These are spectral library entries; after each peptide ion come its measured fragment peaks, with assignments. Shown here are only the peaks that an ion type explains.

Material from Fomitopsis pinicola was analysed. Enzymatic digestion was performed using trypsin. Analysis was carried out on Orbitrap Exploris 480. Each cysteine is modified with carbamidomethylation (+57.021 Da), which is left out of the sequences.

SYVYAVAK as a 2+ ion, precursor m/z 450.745
```
(129.102 222) <y1-H2O>
(130.086 87) <y1-NH3>
(136.076 329) <Y immonium>
(147.113 153) <y1>
(201.123 56) <y2-NH3>
(218.150 183) <y2>
(223.108 999) <a2>
(251.103 194) <b2>
(317.217 86) <y3>
(334.178 219) <internal VYA>
(388.256 51) <y4>
(551.319 160) <y5>
(650.385 153) <y6>
```
Posterior probability: 99%

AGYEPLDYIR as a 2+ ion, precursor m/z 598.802
```
(129.066 24) <b2>
(136.076 999) <Y immonium>
(158.092 14) <y1-NH3>
(175.119 137) <y1>
(183.148 48) <internal PL-CO>
(193.097 70) <internal GY-CO>
(211.144 13) <internal PL>
(221.092 46) <internal GY>
(229.118 16) <internal LD>
(265.117 62) <internal YE-CO>
(271.177 14) <y2-NH3>
(288.203 21) <y2>
(292.129 152) <b3>
(293.112 90) <internal YE>
(326.173 33) <internal PLD>
(350.135 29) <internal GYE>
(388.718 122) <y6^2>
(393.178 41) <a4>
(421.170 23) <b4>
(451.266 132) <y3>
(489.232 28) <internal PLDY>
(566.293 87) <y4>
(602.317 15) <internal PLDYI>
(679.377 80) <y5>
(758.419 21) <y6-H2O>
(759.403 35) <y6-NH3>
(776.430 907) <y6>
(887.460 67) <y7-H2O>
(905.475 129) <y7>
```
Posterior probability: 99%

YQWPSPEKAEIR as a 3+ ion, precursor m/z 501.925
```
(136.076 999) <Y immonium>
(157.097 56) <internal PS-CO>
(159.091 135) <W immonium>
(175.119 113) <y1>
(185.092 70) <internal PS>
(275.104 61) <b2-NH3>
(288.203 136) <y2>
(292.128 185) <b2>
(314.135 29) <internal SPE>
(371.172 33) <internal WPS>
(421.740 260) <y7^2>
(465.258 107) <y8^2>
(488.285 85) <y4>
(504.775 41) <y9-H2O^2>
(513.781 114) <y9^2>
(598.306 127) <y10-NH3^2>
(606.820 38) <y10^2>
(616.378 69) <y5>
(662.345 49) <y11-NH3^2>
(670.843 27) <y11^2>
(745.424 64) <y6>
(825.458 27) <y7-NH3>
(842.469 227) <y7>
(929.513 92) <y8>
(1026.547 130) <y9>
```
Posterior probability: 99%